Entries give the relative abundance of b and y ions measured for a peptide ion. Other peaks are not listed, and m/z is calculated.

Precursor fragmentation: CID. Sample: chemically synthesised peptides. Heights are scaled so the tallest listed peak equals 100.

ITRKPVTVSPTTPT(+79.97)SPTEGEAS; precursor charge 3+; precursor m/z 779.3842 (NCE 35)
641.380 <100> b12(2+); 1055.393 <47> y10
1080.533 <32> b20(2+); 590.856 <14> b11(2+)
492.194 <11> y5; 987.501 <10> b18(2+)
1116.051 <9> b21(2+); 448.290 <6> b8(2+)
1156.441 <5> y11; 690.294 <4> y7
1016.012 <4> b19(2+); 371.240 <2> b3
540.332 <2> b10(2+); 695.456 <2> b6
922.979 <2> b17(2+); 958.340 <2> y9
982.604 <2> b9; 1354.541 <2> y13
1441.573 <2> y14; 298.698 <1> b5(2+)
499.335 <1> b4; 593.241 <1> y6
596.388 <1> b5; 983.456 <1> y19(2+)
1180.705 <1> b11

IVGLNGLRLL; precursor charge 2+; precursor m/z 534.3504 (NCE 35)
855.541 <100> y8; 685.436 <48> y6
383.265 <33> b4; 468.803 <33> b9(2+)
497.308 <30> b5; 401.287 <26> y3
571.393 <26> y5; 213.160 <19> b2
270.181 <19> b3; 514.371 <19> y4
477.808 <15> y9(2+); 823.515 <15> b8
412.261 <11> b8(2+); 667.414 <11> b7
399.763 <7> y7(2+); 428.274 <7> y8(2+)
554.330 <7> b6; 798.520 <7> y7
954.609 <7> y9; 245.186 <4> y2

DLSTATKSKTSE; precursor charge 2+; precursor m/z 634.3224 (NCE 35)
520.267 <100> y10(2+); 780.410 <64> y7
576.809 <63> y11(2+); 851.447 <43> y8
932.505 <39> b9; 551.267 <36> y5
476.751 <30> y9(2+); 517.280 <28> b10(2+)
679.362 <28> y6; 1039.527 <27> y10
952.495 <26> y9; 229.118 <10> b2
235.092 <10> y2; 560.796 <10> b11(2+)
804.410 <10> b8; 1033.552 <10> b10
464.235 <8> y4; 589.283 <8> b6
426.227 <7> y8(2+); 488.235 <7> b5
316.150 <6> b3; 336.140 <6> y3
417.198 <3> b4; 717.378 <3> b7
359.193 <2> b7(2+); 390.709 <2> y7(2+)
1120.584 <2> b11

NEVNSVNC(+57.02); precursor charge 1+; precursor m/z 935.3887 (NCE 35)
643.305 <100> b6; 757.348 <54> b7
593.235 <49> y5; 692.303 <40> y6
343.161 <30> b3; 544.236 <28> b5
479.192 <24> y4; 457.204 <22> b4
293.091 <19> y2; 821.346 <5> y7
392.160 <4> y3

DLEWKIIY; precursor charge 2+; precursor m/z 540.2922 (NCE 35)
898.503 <100> b7; 182.081 <37> y1
851.466 <36> y6; 722.424 <31> y5
785.419 <25> b6; 229.118 <19> b2
358.161 <15> b3; 449.755 <14> b7(2+)
295.165 <12> y2; 426.237 <11> y6(2+)
408.249 <3> y3; 393.213 <2> b6(2+)
482.779 <2> y7(2+); 672.335 <2> b5

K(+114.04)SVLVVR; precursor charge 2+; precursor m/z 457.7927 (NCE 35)
429.246 <100> b3; 585.408 <61> y5
486.340 <44> y4; 274.187 <40> y2
373.256 <27> y3; 672.440 <22> y6
641.398 <19> b5; 330.177 <14> b2
175.119 <11> y1; 542.330 <10> b4
740.466 <7> b6; 271.668 <2> b4(2+)
370.737 <2> b6(2+)

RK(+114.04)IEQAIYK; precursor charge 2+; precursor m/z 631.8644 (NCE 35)
953.553 <100> b7; 310.176 <39> y2
1116.616 <30> b8; 840.469 <27> b6
622.356 <13> y5; 641.373 <13> b4
420.738 <12> b6(2+); 769.432 <9> b5
477.280 <8> b7(2+); 423.260 <7> y3
558.812 <7> b8(2+); 494.297 <5> y4
512.330 <4> b3; 385.219 <2> b5(2+)
399.246 <2> b2; 553.814 <2> y8(2+)
751.398 <2> y6; 1106.620 <2> y8
376.203 <1> y6(2+); 864.483 <1> y7

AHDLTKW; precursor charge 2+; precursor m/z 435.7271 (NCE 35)
662.351 <100> y5; 209.103 <73> b2
400.208 <59> y6(2+); 666.357 <49> b6
205.097 <33> y1; 538.262 <32> b5
324.130 <28> b3; 547.324 <20> y4
333.192 <11> y2

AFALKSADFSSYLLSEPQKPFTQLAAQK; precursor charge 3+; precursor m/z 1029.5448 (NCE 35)
1278.653 <100> y23(2+); 1142.105 <36> y20(2+)
1342.700 <31> y24(2+); 1356.763 <31> y12
1003.557 <28> y9; 981.538 <20> y17(2+)
1199.618 <19> y21(2+); 678.885 <15> y12(2+)
804.425 <14> b8; 1235.137 <13> y22(2+)
1068.570 <10> y19(2+); 900.007 <8> y16(2+)
843.465 <7> y15(2+); 951.493 <7> b9
1572.838 <7> y14; 1514.789 <6> b14
531.329 <5> b5; 906.504 <5> y8
978.491 <5> b18(2+); 1288.621 <5> b12
1730.864 <5> b16; 403.234 <4> b4
618.361 <4> b6; 689.398 <4> b7
786.923 <4> y14(2+); 1131.652 <4> y10
1259.711 <4> y11; 1401.705 <4> b13
1406.731 <4> b26(2+); 1434.761 <4> y26(2+)
1470.761 <4> b27(2+); 566.330 <3> y10(2+)
701.356 <3> b13(2+); 757.898 <3> b14(2+)
759.436 <3> y7; 1125.557 <3> b11
1164.599 <3> b21(2+); 1215.123 <3> b22(2+)
1335.694 <3> b24(2+); 290.150 <2> b3
346.208 <2> y3; 417.246 <2> y4
502.282 <2> y9(2+); 530.330 <2> y5
658.388 <2> y6; 801.414 <2> b15(2+)
865.935 <2> b16(2+); 1038.526 <2> b10
1042.539 <2> b19(2+); 1091.065 <2> b20(2+)
1371.213 <2> b25(2+); 1399.242 <2> y25(2+)
1485.806 <2> y13; 1601.821 <2> b15
1685.922 <2> y15; 519.766 <1> b10(2+)
630.359 <1> y11(2+)